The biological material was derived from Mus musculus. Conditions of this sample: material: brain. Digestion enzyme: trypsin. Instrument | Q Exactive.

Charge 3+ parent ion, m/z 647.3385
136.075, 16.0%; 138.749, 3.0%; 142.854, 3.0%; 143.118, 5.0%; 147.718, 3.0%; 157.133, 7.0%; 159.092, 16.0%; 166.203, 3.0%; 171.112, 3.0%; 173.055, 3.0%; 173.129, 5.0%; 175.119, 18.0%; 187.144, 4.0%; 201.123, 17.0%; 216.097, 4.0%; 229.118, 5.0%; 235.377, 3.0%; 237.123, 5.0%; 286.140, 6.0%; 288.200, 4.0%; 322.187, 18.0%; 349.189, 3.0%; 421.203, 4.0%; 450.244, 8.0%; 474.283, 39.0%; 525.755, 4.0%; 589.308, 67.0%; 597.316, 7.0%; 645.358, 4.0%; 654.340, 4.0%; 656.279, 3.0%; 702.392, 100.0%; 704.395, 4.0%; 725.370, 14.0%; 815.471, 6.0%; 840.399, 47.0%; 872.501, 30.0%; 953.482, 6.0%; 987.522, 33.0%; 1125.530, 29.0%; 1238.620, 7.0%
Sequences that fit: {"ALHQFGADLDGLLDWLR": "99%"}
Modifications: none
Chemical formula: C89H134N24O25
Monoisotopic mass: 1938.9952 Da
Error: -0.8 ppm
Matched intensity: 88%
From protein: Spectrin beta chain (Sptbn4, Q8VIE5)
Taxon: Mus musculus
Order not shown by the fragments: A1-H3
Annotated peaks:
143.118	int(GL-CO)
157.133	a2+
159.092	imm(W)
171.112	int(GL)
173.055	int(DG)
175.119	y1+
201.123	int(DL-CO)
229.118	int(DL)
286.140	int(LDG)
288.200	y2+
322.187	b3+
450.244	b4+
474.283	y3+
525.755	b10-H2O++
589.308	y4+
597.316	b5+
654.340	b6+
702.392	y5+
725.370	b7+
815.471	y6+
840.399	b8+
872.501	y7+
953.482	b9+
987.522	y8+
1125.530	b11+
1238.620	b12+